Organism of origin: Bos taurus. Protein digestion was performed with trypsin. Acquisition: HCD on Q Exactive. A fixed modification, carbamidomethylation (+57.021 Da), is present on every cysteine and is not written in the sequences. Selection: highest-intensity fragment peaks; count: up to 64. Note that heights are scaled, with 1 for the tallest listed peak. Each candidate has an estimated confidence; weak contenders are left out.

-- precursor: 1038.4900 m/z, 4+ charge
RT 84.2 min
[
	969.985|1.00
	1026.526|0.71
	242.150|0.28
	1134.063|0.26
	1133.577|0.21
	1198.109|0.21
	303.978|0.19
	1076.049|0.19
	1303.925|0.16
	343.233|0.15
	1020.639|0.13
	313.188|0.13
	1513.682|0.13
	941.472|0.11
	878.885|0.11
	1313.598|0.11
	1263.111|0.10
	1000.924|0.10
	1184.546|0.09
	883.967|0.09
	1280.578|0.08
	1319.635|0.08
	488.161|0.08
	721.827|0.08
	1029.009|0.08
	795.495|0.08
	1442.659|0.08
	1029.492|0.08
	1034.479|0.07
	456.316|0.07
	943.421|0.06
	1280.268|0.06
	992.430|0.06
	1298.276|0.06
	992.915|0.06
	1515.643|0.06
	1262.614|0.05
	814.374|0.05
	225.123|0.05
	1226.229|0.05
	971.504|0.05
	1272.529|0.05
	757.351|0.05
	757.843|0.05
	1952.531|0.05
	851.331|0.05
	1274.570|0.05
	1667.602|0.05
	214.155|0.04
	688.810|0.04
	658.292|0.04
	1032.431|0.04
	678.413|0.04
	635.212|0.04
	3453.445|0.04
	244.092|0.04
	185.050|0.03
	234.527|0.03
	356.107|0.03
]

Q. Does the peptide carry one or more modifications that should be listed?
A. No, nothing to report.

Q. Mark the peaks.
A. y3 +PVK (343.233); y4 +L (456.316); y7 +PLE (795.495); y9 +PK (1020.639); y15++ (883.967); y16++ +D (941.472); y17++ +G (969.985); y18++ +L (1026.526); y19++ +V (1076.049); y20++ +D (1133.577); y21++ +E (1198.109); y22++ +E (1262.614); y23++ +N (1319.635); y33+++ (1280.268); y34+++ +A (1303.925); b2 +LQ (242.150); b3 +A (313.188); b10 (1184.546); b11 +E (1313.598); b12 +E (1442.659); b12++ (721.827); b13 +A (1513.682); b13++ (757.351); b14++ +N (814.374); b15++ +E (878.885); b16++ +E (943.421); b17++ +D (1000.924); b30 (3453.445); b2-NH3 (225.123); a2 (214.155); internal-NE (244.092); internal-NEED (488.161); y22++ isotope (1263.111)

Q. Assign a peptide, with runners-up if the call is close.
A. LQAYLEEHAEEEANEEDVLGDETEEEEPKPLELPVK
Match probability: 0.99

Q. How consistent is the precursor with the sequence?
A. Compared with the calculated m/z (1038.4892), the error amounts to +0.8 ppm.

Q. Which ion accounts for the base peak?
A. m/z 969.985: y17++, the last 17 residues (GDETEEEEPKPLELPVK), charge 2+.

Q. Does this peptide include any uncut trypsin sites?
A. No, none.